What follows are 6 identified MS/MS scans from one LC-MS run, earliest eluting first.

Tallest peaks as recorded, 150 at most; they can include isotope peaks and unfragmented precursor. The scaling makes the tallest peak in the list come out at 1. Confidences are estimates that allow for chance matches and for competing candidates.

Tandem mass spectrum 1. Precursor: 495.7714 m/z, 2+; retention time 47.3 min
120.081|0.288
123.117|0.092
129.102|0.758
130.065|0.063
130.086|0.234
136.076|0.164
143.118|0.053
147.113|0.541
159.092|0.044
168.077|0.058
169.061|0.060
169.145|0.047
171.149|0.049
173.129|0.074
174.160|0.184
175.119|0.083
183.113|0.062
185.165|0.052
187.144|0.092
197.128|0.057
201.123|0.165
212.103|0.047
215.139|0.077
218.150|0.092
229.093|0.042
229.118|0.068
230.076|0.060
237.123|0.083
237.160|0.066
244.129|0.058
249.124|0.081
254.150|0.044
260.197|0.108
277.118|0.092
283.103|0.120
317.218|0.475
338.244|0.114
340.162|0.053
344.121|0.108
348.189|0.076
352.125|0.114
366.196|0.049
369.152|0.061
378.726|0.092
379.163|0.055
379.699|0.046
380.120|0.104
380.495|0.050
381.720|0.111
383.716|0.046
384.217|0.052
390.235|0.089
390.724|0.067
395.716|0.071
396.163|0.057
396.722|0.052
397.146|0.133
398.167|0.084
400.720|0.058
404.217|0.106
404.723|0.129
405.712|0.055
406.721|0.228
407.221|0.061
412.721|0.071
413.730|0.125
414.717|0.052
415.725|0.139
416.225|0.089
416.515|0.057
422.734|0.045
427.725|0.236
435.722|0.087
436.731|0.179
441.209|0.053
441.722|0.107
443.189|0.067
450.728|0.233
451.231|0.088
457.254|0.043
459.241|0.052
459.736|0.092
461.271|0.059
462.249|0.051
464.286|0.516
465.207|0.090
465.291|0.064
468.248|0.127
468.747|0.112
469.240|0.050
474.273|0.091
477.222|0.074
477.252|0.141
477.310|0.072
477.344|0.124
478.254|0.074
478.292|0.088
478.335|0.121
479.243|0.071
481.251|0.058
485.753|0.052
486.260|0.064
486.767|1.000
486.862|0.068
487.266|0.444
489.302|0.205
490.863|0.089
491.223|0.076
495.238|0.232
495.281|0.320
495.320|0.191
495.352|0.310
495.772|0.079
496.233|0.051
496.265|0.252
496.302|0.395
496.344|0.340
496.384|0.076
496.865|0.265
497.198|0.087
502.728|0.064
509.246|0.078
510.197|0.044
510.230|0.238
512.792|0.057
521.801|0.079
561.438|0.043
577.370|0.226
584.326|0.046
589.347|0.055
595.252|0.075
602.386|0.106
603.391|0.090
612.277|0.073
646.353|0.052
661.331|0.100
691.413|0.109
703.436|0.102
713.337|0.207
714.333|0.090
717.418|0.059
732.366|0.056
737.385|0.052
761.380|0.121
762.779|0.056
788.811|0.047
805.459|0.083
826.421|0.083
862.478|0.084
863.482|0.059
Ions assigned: y1 (147.113), y2 (260.197), y3 (317.218), y4 (464.286), y5 (577.370), y6 (691.413), y7 (805.459), y8 (862.478), y1-H2O (129.102), y1-NH3 (130.086), b2-H2O (168.077), b2-NH3 (169.061), b3-NH3 (283.103), b4-H2O (396.163), b4-NH3 (397.146), b5-H2O (509.246), b5-NH3 (510.230), b7-H2O (713.337), b8-H2O (826.421), prec-H2O++ (486.767), prec++ (495.772), F immonium (120.081), y4 isotope (465.291), prec-H2O++ isotope (487.266), y8 isotope (863.482)
Best hit: QGNNLFGIK
ID confidence: 0.99
Elemental formula: C44H71N13O13
Precursor mass error: -1.2 ppm
Explained intensity: 34%

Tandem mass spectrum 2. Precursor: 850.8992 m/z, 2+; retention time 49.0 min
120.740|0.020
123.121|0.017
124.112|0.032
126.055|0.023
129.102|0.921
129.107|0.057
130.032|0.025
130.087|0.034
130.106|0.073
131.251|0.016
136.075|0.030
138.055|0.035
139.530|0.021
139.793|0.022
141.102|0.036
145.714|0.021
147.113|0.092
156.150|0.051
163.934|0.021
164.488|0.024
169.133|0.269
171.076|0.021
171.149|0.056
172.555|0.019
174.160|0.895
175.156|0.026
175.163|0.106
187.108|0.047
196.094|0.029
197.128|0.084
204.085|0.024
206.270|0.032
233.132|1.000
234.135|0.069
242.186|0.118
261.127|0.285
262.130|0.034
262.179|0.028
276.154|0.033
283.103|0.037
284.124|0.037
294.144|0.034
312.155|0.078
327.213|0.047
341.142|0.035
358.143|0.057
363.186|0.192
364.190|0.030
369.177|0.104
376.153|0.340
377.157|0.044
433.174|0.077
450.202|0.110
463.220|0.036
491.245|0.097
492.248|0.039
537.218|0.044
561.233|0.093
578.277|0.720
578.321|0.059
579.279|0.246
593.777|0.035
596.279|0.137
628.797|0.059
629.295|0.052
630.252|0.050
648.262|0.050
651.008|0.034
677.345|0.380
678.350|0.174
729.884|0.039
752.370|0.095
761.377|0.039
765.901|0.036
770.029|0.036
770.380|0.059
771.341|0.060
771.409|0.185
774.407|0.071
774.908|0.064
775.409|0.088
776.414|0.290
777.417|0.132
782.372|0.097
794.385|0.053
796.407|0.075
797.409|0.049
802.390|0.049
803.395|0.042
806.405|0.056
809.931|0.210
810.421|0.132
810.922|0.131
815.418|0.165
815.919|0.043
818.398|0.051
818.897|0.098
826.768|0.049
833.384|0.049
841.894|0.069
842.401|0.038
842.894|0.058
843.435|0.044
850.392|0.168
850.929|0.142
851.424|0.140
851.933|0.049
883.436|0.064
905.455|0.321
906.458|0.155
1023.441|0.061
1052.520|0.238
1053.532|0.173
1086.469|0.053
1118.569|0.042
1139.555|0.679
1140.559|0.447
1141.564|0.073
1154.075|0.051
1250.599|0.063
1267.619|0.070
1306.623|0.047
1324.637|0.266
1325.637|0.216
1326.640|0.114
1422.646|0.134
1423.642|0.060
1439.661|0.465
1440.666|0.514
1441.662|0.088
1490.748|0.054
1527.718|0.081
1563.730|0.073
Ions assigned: y1 (147.113), y2 (276.154), y3 (363.186), y4 (491.245), y5 (578.277), y6 (677.345), y7 (776.414), y8 (905.455), y9 (1052.520), y10 (1139.555), y11 (1267.619), y12 (1324.637), y13 (1439.661), b2 (261.127), b3 (376.153), b4 (433.174), b5 (561.233), b6 (648.262), b9 (1023.441), y1-H2O (129.102), y1-NH3 (130.087), y12-H2O (1306.623), y13-NH3 (1422.646), b2-CH4SO (197.128), b3-CH4SO (312.155), b3-H2O (358.143), b4-CH4SO (369.177), b6-H2O (630.252), a2 (233.132), prec-CH4SO++ (818.398), prec++ (850.392), internal-VS (187.108), internal-SFEV (463.220), a2 isotope (234.135), b2 isotope (262.130), y3 isotope (364.190), b3 isotope (377.157), y4 isotope (492.248), y5 isotope (579.279), y6 isotope (678.350), y7 isotope (777.417), prec-CH4SO++ isotope (818.897), y8 isotope (906.458), y9 isotope (1053.532), y10 isotope (1140.559), y10 2nd isotope (1141.564), y12 isotope (1325.637), y12 2nd isotope (1326.640), y13-NH3 isotope (1423.642), y13 isotope (1440.666), y13 2nd isotope (1441.662)
Best hit: M[+15.9949]IDGQSFEVVSQSEK picked at isotope +1
ID confidence: 0.99
Elemental formula: C71H114N18O28S
Explained intensity: 64%

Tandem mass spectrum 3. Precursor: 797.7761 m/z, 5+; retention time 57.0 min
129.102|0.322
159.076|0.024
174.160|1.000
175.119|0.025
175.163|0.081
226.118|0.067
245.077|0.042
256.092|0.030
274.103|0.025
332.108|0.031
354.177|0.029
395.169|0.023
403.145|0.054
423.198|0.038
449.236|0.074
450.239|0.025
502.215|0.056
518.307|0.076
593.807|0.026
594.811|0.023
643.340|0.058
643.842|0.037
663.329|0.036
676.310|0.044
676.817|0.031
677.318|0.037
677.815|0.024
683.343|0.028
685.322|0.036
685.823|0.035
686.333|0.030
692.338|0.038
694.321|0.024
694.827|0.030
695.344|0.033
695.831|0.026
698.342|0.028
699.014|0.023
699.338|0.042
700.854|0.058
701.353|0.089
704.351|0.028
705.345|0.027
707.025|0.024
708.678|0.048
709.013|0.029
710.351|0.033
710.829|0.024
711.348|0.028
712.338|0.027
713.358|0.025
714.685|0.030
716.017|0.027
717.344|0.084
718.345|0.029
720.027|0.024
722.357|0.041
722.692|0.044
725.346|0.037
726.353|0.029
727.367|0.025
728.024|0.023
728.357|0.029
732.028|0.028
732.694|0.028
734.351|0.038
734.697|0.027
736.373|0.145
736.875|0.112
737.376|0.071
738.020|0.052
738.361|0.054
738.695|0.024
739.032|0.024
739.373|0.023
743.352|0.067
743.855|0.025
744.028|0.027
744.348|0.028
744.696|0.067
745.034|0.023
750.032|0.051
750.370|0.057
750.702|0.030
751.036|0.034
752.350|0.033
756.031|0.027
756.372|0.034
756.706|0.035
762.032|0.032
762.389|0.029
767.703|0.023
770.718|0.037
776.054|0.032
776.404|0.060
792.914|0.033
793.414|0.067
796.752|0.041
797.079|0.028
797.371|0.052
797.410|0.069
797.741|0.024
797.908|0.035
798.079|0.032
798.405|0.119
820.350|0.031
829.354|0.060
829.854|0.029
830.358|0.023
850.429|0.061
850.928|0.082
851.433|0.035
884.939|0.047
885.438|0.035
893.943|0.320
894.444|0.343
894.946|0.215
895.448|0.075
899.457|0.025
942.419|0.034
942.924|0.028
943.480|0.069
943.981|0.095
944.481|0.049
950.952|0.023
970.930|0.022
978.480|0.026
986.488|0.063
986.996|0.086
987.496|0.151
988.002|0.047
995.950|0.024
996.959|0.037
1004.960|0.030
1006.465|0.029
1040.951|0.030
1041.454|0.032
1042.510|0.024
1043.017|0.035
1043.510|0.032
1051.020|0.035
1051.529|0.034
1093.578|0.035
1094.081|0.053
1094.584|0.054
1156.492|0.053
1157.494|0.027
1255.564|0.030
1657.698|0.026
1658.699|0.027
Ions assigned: y1 (175.119), y3 (449.236), y5 (663.329), y7 (899.457), y8 (986.488), y10++ (593.807), y11++ (643.340), y12++ (700.854), y13++ (736.373), y14++ (792.914), y15++ (850.429), y16++ (893.943), y17++ (943.480), y18++ (986.996), y19++ (1051.020), y21+++ (776.054), b2 (159.076), b3 (274.103), b4 (403.145), b5 (502.215), b15 (1657.698), b15++ (829.354), y12-NH3++ (692.338), y13-H2O++ (727.367), y16-H2O++ (884.939), y18-NH3++ (978.480), y19-NH3++ (1042.510), b3-H2O (256.092), b15-H2O++ (820.350), prec^5 (797.371), internal-SDE (332.108), internal-PQQ (354.177), y3 isotope (450.239), y11++ isotope (643.842), y12++ isotope (701.353), y13++ isotope (736.875), y13++ 2nd isotope (737.376), y14++ isotope (793.414), b15++ isotope (829.854), b15++ 2nd isotope (830.358), y15++ isotope (850.928), y15++ 2nd isotope (851.433), y16-H2O++ isotope (885.438), y16++ isotope (894.444), y16++ 2nd isotope (894.946), y16++ 3rd isotope (895.448), y17++ isotope (943.981), y17++ 2nd isotope (944.481), y18++ isotope (987.496), y18++ 2nd isotope (988.002), y19-NH3++ isotope (1043.017), y19-NH3++ 2nd isotope (1043.510), y19++ isotope (1051.529), b15 isotope (1658.699)
Best hit: ASDEVDSVM[+15.9949]LVDHNEPQQSVSDIADVTVSHVVDHHR picked at isotope +2
ID confidence: 0.98
Elemental formula: C165H260N50O63S
Explained intensity: 42%

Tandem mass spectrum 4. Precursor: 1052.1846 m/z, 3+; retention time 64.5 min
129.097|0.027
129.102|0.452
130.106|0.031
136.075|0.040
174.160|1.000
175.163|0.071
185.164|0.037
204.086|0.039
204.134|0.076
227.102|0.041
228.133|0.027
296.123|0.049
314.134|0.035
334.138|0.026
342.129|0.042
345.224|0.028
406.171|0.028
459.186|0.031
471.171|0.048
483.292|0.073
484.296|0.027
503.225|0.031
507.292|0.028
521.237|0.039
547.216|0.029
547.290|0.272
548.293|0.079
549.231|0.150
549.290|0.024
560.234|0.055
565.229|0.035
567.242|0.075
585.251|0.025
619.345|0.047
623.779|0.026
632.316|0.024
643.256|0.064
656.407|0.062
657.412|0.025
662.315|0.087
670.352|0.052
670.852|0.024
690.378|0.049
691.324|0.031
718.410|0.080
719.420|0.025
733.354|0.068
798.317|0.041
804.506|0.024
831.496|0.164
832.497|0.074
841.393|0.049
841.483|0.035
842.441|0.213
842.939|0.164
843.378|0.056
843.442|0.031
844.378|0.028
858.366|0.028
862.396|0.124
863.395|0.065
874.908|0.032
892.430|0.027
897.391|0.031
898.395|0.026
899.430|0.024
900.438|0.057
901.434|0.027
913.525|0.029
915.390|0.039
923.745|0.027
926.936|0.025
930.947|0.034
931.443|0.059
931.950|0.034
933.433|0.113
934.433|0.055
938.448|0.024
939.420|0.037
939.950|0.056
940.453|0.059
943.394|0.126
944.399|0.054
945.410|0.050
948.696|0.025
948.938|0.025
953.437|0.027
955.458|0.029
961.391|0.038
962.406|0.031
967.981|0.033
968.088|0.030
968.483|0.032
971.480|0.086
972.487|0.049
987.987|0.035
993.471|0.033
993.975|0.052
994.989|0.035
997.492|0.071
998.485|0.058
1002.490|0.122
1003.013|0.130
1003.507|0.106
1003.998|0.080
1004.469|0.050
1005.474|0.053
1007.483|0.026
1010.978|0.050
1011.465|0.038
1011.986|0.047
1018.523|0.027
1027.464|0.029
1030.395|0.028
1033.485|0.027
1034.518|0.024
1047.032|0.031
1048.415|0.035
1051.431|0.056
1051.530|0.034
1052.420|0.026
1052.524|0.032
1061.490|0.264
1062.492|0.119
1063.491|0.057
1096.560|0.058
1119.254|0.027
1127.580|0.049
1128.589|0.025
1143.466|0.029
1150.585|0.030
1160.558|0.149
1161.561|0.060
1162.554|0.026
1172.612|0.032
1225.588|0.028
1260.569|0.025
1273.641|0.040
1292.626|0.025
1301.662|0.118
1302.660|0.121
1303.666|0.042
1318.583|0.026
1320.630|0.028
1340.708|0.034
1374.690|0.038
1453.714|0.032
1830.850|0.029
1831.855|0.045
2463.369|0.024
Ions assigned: y2 (204.134), y5 (547.290), y6 (662.315), y7 (733.354), y8 (862.396), y9 (933.433), y10 (1004.469), y11 (1061.490), y12 (1160.558), y13 (1273.641), y14 (1374.690), b6 (718.410), b7 (831.496), b10 (1172.612), b11 (1301.662), b16++ (939.950), y1-H2O (129.102), y5-CH4SO (483.292), y11-CH4SO (997.492), y12-CH4SO (1096.560), b16-H2O++ (930.947), b16-NH3++ (931.443), b17-NH3++ (987.987), a2 (185.164), internal-VGA (228.133), internal-PES-H2O (296.123), internal-PES (314.134), internal-PDE (342.129), internal-DPM[+15.9949]V (459.186), internal-PDEE (471.171), internal-PESYTI (691.324), Y immonium (136.075), y1-H2O isotope (130.106), y5-CH4SO isotope (484.296), y5 isotope (548.293), b6 isotope (719.420), b7 isotope (832.497), y8 isotope (863.395), b16-NH3++ isotope (931.950), y9 isotope (934.433), b16++ isotope (940.453), y10 isotope (1005.474), y11 isotope (1062.492), y11 2nd isotope (1063.491), y12 isotope (1161.561), b11 isotope (1302.660), b11 2nd isotope (1303.666)
Best hit: IVTFKELPDEEPESYTIVGAAEADPM[+15.9949]VGK picked at isotope +3
ID confidence: 0.99
Elemental formula: C140H219N31O49S
Explained intensity: 41%

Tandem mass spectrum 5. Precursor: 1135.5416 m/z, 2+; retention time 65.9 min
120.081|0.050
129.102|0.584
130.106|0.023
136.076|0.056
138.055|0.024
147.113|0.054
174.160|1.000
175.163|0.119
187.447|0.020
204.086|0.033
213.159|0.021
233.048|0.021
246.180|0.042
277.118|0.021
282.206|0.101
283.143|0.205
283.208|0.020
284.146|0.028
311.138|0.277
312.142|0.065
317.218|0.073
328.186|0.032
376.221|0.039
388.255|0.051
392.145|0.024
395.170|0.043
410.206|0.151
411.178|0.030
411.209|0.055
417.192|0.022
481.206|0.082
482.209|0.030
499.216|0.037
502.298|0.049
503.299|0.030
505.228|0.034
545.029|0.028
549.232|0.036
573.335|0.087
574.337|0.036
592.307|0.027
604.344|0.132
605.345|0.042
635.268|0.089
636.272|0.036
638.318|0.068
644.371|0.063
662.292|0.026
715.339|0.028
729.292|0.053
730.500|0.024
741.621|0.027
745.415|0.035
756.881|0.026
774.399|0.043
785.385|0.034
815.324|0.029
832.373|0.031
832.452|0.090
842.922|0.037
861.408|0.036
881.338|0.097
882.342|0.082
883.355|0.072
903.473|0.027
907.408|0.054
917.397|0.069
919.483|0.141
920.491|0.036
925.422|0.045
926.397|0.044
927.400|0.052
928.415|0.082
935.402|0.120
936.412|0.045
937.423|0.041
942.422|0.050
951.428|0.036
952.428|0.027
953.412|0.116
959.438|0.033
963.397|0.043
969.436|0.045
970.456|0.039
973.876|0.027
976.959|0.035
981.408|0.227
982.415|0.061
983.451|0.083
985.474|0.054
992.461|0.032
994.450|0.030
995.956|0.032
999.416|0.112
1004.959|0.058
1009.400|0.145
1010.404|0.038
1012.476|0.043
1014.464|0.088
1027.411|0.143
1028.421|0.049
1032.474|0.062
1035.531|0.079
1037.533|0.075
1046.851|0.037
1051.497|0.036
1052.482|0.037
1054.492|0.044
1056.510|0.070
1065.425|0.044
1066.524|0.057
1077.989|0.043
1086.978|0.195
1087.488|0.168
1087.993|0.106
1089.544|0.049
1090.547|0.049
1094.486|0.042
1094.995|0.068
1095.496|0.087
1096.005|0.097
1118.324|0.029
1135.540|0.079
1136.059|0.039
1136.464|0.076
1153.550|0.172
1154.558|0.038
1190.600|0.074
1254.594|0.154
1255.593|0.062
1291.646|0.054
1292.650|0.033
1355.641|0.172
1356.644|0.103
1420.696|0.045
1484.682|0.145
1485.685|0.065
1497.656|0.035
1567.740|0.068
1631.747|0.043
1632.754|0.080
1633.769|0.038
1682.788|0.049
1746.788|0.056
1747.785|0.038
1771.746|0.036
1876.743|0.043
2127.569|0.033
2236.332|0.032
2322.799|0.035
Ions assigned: y1 (147.113), y2 (246.180), y3 (317.218), y4 (388.255), y5 (502.298), y6 (573.335), y7 (644.371), y8 (745.415), y9 (832.452), y10 (919.483), y11 (1066.524), y12 (1153.550), y13 (1254.594), y14 (1355.641), y15 (1484.682), y16 (1631.747), y17 (1746.788), b2 (311.138), b3 (410.206), b5 (638.318), b6 (785.385), y1-H2O (129.102), y13-CH4SO (1190.600), y14-CH4SO (1291.646), y15-CH4SO (1420.696), y17-CH4SO (1682.788), a2 (283.143), internal-VLD (328.186), internal-YVL (376.221), internal-DFE (392.145), internal-LDFE (505.228), F immonium (120.081), Y immonium (136.076), y1-H2O isotope (130.106), a2 isotope (284.146), b2 isotope (312.142), b3 isotope (411.209), y5 isotope (503.299), y6 isotope (574.337), y10 isotope (920.491), y12 isotope (1154.558), y13 isotope (1255.593), y14-CH4SO isotope (1292.650), y14 isotope (1356.644), y15 isotope (1485.685), y16 isotope (1632.754), y16 2nd isotope (1633.769), y17 isotope (1747.785)
Best hit: FYVLDFETTSM[+15.9949]SSTAANAAVK picked at isotope +1
ID confidence: 0.99
Elemental formula: C100H153N23O35S
Explained intensity: 37%

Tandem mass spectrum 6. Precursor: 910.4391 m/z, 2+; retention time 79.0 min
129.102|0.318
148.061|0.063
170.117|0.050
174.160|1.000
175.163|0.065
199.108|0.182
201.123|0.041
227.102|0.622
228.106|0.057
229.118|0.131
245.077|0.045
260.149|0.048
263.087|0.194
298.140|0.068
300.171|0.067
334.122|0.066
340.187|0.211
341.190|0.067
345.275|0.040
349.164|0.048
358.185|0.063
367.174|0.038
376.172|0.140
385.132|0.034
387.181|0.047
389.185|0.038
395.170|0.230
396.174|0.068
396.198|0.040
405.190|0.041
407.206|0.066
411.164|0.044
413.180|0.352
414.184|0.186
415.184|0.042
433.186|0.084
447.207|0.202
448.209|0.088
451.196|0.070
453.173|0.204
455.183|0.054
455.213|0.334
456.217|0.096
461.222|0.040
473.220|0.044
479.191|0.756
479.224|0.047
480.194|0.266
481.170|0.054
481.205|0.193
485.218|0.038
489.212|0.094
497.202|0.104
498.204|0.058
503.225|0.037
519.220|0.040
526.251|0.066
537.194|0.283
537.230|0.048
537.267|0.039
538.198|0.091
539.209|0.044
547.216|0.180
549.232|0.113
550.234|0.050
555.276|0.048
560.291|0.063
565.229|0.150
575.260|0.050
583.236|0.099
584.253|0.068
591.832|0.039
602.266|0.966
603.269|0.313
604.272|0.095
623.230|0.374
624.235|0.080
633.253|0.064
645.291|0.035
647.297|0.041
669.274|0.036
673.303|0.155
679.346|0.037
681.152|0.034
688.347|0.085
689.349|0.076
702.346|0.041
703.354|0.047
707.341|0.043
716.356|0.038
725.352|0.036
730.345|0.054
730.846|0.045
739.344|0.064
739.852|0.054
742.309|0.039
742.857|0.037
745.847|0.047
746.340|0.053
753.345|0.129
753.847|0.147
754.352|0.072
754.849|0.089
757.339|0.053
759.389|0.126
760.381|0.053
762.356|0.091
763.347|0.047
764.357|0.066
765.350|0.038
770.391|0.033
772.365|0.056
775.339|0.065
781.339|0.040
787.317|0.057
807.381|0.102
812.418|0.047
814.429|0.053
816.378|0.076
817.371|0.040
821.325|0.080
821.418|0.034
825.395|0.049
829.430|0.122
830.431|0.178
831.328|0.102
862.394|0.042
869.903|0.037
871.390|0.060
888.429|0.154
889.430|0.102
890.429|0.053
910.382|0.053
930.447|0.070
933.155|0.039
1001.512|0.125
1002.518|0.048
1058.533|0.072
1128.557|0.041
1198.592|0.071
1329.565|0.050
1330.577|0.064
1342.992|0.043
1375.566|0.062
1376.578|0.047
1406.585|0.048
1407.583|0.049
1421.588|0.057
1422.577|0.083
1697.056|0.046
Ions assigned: y1 (148.061), y2 (263.087), y3 (376.172), y5 (602.266), y6 (673.303), y9 (930.447), b2 (300.171), b3 (447.207), b4 (560.291), b5 (688.347), b6 (759.389), b7 (888.429), b8 (1001.512), b9 (1058.533), y2-H2O (245.077), y5-H2O (584.253), b11-H2O (1198.592), internal-APE (298.140), internal-PEI (340.187), internal-M[+15.9949]IQ (389.185), internal-PEID (455.213), internal-PEI isotope (341.190), b3 isotope (448.209), internal-PEID isotope (456.217), y5 isotope (603.269), y5 2nd isotope (604.272), b5 isotope (689.349), b7 isotope (889.430), b7 2nd isotope (890.429), b8 isotope (1002.518)
Best hit: IWM[+15.9949]IQAELGSAPEIDE picked at isotope +2
ID confidence: 0.98
Elemental formula: C80H124N18O28S
Explained intensity: 27%

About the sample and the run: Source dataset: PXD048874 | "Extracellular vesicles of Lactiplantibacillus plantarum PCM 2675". Proteins carried in extracellular vesicles of the probiotic Lactiplantibacillus plantarum PCM 2675 were identified by shotgun proteomics. Vesicles were isolated from cells grown on MRS agar, and two biological replicates were analysed; there is no comparison group in this dataset. Sample details: organism: Lactiplantibacillus plantarum; strain: PCM 2675; material: extracellular vesicles; medium: MRS agar. Proteins were digested with trypsin. Acquisition was done on Q Exactive HF.